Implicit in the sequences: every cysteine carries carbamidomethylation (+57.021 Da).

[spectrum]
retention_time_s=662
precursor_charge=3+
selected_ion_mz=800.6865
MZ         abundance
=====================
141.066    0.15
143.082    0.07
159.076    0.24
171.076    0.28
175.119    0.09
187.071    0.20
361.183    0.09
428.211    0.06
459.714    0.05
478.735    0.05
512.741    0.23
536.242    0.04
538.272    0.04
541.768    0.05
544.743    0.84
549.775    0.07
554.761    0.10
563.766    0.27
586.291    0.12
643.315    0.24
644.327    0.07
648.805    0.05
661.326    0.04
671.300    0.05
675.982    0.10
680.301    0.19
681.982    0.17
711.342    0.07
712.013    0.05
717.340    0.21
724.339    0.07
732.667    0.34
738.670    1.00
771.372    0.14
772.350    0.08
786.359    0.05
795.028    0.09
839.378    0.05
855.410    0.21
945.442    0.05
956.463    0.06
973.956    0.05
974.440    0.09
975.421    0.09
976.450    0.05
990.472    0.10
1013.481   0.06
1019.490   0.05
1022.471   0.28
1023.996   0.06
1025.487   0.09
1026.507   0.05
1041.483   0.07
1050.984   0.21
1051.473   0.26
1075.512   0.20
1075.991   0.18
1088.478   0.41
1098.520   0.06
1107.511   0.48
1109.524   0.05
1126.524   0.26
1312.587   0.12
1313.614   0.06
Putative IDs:
#1 GEP(+15.99)GPGGRP(+15.99)GFP(+15.99)GTP(+15.99)GM(+15.99)QGPQGER | weak
Identified fragments: 175.119 = y1; 361.183 = y3; 586.291 = y5; 643.315 = y6; 771.372 = y7; 459.714 = y8^2+; 975.421 = y9; 1088.478 = y10; 544.743 = y10^2+; 680.301 = y13^2+; 945.442 = y18^2+; 973.956 = y19^2+; 1022.471 = y20^2+; 1050.984 = y21^2+; 1107.511 = y22^2+; 738.670 = y22^3+; 187.071 = b2; 724.339 = b8; 1041.483 = b11; 1312.587 = b14; 512.741 = y10-CH4SO^2+; 671.300 = y13-H2O^2+; 990.472 = y20-CH4SO^2+; 159.076 = a2; 1013.481 = a11; 795.028 = parent-NH3^3+; 143.082 = internal P(+15.99)G-CO; 171.076 = internal P(+15.99)G; 538.272 = internal P(+15.99)GPGGR

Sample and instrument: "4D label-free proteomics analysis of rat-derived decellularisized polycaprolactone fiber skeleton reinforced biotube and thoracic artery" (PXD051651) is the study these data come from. Sample species: Rattus norvegicus. Sample conditions: material: decellularized polycaprolactone fiber reinforced biotube. The proteins were cleaved with trypsin. For these measurements the instrument was Orbitrap Fusion and fragmentation was done by HCD.